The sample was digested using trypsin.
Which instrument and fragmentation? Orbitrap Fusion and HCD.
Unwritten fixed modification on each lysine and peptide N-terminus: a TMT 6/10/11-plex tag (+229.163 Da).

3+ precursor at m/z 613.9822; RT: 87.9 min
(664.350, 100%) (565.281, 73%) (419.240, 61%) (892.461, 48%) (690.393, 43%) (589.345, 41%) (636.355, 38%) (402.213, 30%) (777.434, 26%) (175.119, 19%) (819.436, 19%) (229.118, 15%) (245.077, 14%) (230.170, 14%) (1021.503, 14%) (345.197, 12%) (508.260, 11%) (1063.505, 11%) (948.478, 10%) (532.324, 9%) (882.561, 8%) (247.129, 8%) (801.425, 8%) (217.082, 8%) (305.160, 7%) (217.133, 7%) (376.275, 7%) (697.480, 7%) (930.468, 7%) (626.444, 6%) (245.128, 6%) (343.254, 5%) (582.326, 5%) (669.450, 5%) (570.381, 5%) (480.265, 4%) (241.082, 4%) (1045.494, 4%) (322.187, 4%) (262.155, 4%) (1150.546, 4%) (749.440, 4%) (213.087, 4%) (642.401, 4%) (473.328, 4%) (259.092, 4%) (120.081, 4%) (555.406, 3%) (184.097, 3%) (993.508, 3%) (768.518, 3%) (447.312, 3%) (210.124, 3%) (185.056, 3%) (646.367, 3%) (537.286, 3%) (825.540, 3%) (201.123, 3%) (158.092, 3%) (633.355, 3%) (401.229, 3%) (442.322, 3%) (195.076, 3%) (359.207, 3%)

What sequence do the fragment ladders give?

The precursor at m/z 613.9822 with charge 3+ has a neutral mass of 1838.925 Da.

Reading the y ions from the C-terminus, with water plus a proton (19.018) as the start:
y1 175.119: +156.101 = R
y2 322.187: +147.068 = F
y3 419.240: +97.053 = P
y4 532.324: +113.084 = L/I
y5 589.345: +57.021 = G
y6 690.393: +101.048 = T
y7 819.436: +129.043 = E
y8 948.478: +129.042 = E
y9 1063.505: +115.027 = D
Mass difference, last y ion to MH+: 776.43 = an unresolved gap

b fragments, read from the N-terminus, starting with one proton (1.007):
b1 345.197: +344.190 = D with the terminal +229.16
b2 508.260: +163.063 = Y
b3 565.281: +57.021 = G
b4 664.350: +99.069 = V
b5 777.434: +113.084 = L/I
b6 892.461: +115.027 = D
b7 1021.503: +129.042 = E
b8 1150.546: +129.043 = E

The matched peptide reads DYGVLDEETGIPFR and has a calculated mass of 1838.925 Da. The mass differences alone cannot distinguish L from I.

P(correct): 99%
Fragment annotation: 120.081 immonium F, 158.092 y1-NH3, 175.119 y1, 201.123 int. LD-CO, 210.124 y3^2, 217.082 int. DE-CO, 217.133 int. PF-CO, 229.118 int. LD, 230.170 intact tag, 241.082 int. EE-H2O, 245.077 int. DE, 245.128 int. PF, 259.092 int. EE, 305.160 y2-NH3, 322.187 y2, 345.197 b1, 401.229 y3-H2O, 402.213 y3-NH3, 419.240 y3, 480.265 a2, 508.260 b2, 532.324 y4, 537.286 a3, 565.281 b3, 589.345 y5, 636.355 a4, 664.350 b4, 690.393 y6, 749.440 a5, 777.434 b5, 801.425 y7-H2O, 819.436 y7, 892.461 b6, 930.468 y8-H2O, 948.478 y8, 993.508 a7, 1021.503 b7, 1045.494 y9-H2O, 1063.505 y9, 1150.546 b8